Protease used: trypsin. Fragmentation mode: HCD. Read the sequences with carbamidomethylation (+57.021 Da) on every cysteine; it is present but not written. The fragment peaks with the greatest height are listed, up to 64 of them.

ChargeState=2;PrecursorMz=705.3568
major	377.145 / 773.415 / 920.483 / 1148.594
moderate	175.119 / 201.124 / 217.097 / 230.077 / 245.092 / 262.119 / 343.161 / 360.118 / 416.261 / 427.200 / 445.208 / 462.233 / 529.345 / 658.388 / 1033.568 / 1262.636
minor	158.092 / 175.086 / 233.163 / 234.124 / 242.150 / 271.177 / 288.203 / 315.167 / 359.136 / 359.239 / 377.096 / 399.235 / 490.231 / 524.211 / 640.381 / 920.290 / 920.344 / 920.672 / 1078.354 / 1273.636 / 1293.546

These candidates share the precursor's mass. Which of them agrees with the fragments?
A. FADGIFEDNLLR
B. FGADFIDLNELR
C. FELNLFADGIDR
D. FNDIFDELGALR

Option D. The matched b and y ions number 3 for A, 3 for B, 2 for C and 14 for D.

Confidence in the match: 99%
Annotation: y8 = 920.483 | b3 = 377.145 | y7 = 773.415 | y10 = 1148.594 | y6 = 658.388 | y9 = 1033.568 | b2 = 262.119 | y4 = 416.261 | y5 = 529.345 | b3-NH3 = 360.118 | b2-NH3 = 245.092 | y1 = 175.119 | internal ND = 230.077 | a4 = 462.233 | internal NDI = 343.161 | y11 = 1262.636 | a2 = 234.124 | y6-H2O = 640.381 | y3 = 359.239 | b3-H2O = 359.136 | y4-NH3 = 399.235 | b4 = 490.231 | internal LGA = 242.150 | y1-NH3 = 158.092 | y2 = 288.203 | y2-NH3 = 271.177